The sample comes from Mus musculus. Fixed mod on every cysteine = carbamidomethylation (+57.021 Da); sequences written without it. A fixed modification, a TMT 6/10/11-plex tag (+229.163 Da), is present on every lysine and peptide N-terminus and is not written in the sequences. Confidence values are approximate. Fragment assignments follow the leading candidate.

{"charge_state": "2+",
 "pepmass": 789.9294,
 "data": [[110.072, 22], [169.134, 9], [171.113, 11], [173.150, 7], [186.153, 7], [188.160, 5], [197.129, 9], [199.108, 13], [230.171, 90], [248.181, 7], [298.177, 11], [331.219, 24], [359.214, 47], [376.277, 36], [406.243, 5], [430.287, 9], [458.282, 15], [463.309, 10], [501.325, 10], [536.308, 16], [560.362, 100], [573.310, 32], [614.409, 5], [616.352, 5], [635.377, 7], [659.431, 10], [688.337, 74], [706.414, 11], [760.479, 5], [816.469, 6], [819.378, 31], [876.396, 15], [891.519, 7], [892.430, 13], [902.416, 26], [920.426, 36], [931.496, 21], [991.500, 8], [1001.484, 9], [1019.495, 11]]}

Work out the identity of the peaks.
  560.362 y3
  230.171 intact tag
  688.337 b4
  359.214 b1
  920.426 b6
  376.277 y1
  573.310 b3
  819.378 b5
  902.416 b6-H2O
  331.219 a1
  458.282 b2
  892.430 a6
  1019.495 b7
  298.177 int. TVP
  463.309 y2
  659.431 y4
  1001.484 b7-H2O
  169.134 int. VP-CO
  197.129 int. VP
  430.287 a2
  991.500 a7
  891.519 y6
  760.479 y5

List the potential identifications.
EVDN[+0.9840]MTVPSK (0.99)

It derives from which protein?
Solute carrier family 12 member 6 (Slc12a6, Q924N4), residues 395 to 404.

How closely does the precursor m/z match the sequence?
m/z calculated: 789.9261. Resulting error: +4.2 ppm.